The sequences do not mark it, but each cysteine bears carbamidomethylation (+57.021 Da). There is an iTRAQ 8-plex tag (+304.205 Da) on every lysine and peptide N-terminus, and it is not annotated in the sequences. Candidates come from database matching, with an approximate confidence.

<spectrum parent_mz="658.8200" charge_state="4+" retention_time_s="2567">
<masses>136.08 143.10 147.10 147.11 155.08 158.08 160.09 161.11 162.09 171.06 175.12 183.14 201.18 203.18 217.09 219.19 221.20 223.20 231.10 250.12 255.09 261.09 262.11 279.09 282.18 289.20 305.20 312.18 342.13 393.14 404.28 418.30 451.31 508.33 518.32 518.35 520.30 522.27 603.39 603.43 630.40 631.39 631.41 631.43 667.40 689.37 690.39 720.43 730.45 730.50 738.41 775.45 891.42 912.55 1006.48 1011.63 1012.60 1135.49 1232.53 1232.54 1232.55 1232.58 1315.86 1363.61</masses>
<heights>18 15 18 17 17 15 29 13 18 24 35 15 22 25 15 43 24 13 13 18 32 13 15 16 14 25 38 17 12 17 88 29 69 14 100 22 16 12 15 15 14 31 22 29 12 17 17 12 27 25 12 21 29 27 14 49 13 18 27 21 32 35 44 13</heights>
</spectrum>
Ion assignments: 175.12 (y1 +R); 312.18 (y2 +H); 689.37 (y5 +TYL); 891.42 (y7 +SD); 1006.48 (y8 +D); 1135.49 (y9 +E); 1232.55 (y10 +P); 1363.61 (y11 +M); 404.28 (b1 +V); 518.32 (b2 +N); 631.41 (b3 +I); 393.14 (int NYD); 136.08 (Y immonium)
Sequence: VNIVFNYDMPEDSDTYLHR - confident, 99%
Mods: only the fixed ones
Precursor mass error: -2.8 ppm
Intensity explained: 27%
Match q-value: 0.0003
From protein: ATP-dependent RNA helicase DDX39A (Ddx39a, Q8VDW0)
Position in protein: 355-373
Measured neutral mass: 2631.251 Da
Order not fixed by the main ion series: V4-D8, S13-D14, T15-L17

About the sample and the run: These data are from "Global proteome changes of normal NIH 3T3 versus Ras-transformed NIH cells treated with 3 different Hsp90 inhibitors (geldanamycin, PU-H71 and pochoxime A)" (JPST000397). Sample from Mus musculus. The sample: material: cultured fibroblast cells; time: 24 h treatment; medium: DMEM with 10% fetal bovine serum; mixed in run: normal NIH-3T3 and Ras-transformed NIH-3T3 cells treated with vehicle (DMSO), geldanamycin, PU-H71 or pochoxime A. The protease used was trypsin. These spectra were measured on TripleTOF 5600.